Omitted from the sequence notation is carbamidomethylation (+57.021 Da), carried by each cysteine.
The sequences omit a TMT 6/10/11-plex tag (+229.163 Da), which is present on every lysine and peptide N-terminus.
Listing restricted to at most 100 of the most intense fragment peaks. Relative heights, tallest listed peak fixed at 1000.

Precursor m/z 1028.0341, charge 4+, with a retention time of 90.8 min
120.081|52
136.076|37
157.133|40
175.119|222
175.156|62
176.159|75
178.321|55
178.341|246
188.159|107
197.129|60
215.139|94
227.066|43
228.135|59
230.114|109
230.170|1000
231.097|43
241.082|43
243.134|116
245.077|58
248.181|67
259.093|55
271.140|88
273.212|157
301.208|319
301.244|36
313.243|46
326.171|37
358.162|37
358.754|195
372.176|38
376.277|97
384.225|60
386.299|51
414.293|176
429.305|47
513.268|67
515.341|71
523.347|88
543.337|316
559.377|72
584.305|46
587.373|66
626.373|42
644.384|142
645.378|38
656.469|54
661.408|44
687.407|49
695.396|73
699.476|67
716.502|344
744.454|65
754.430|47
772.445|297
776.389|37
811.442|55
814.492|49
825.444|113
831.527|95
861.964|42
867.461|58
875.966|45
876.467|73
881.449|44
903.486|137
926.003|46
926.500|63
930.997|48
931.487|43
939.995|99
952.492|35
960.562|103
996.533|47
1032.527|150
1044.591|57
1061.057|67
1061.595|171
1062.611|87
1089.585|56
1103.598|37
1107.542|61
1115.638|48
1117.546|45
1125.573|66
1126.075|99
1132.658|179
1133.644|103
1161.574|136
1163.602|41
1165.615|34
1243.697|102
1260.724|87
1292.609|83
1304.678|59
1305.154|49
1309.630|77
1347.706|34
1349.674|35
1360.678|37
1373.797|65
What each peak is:
- 175.12: y1
- 716.50: y4
- 358.75: y4²⁺
- 831.53: y5
- 960.56: y6
- 1132.66: y8
- 1260.72: y9
- 1373.80: y10
- 687.41: y10²⁺
- 301.21: b1
- 414.29: b2
- 543.34: b3
- 644.38: b4
- 772.45: b5
- 903.49: b6
- 1032.53: b7
- 1161.57: b8
- 1292.61: b9
- 825.44: b10²⁺
- 875.97: b11²⁺
- 940.00: b12²⁺
- 996.53: b13²⁺
- 1061.06: b14²⁺
- 1125.57: b15²⁺
- 699.48: y4-NH3
- 814.49: y5-NH3
- 1044.59: y7-NH3
- 1115.64: y8-NH3
- 1243.70: y9-NH3
- 626.37: b4-H2O
- 754.43: b5-H2O
- 867.46: b11-NH3²⁺
- 931.00: b12-H2O²⁺
- 931.49: b12-NH3²⁺
- 273.21: a1
- 386.30: a2
- 515.34: a3
- 215.14: int(LE-CO)
- 227.07: int(ED-H2O)
- 230.11: int(TQ)
- 231.10: int(ET)
- 241.08: int(EE-H2O)
- 243.13: int(LE)
- 245.08: int(ED)
- 259.09: int(EE)
- 358.16: int(LED)
- 372.18: int(LEE)
- 429.31: int(AK)
- 587.37: int(KTQ)
- 230.17: whole tag
- 876.47: b11²⁺ 13C
- 1126.08: b15²⁺ 13C
Candidate sequences:
#1 ALETQMEEMKTQLEELEDELQATEDAKLR (secure)
Chemical formula: C166[13C]12H297N40[15N]3O62S2 | Bond coverage: 22 of 28 | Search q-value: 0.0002 | Order not shown by the fragments: L16-E19, A22-T23, A26-L28

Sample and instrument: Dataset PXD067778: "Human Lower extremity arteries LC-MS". Organism: Homo sapiens. Recorded for this sample: material: lower extremity artery. Proteins were subjected to digestion with trypsin. Precursors were fragmented using HCD; instrument: TripleTOF 5600.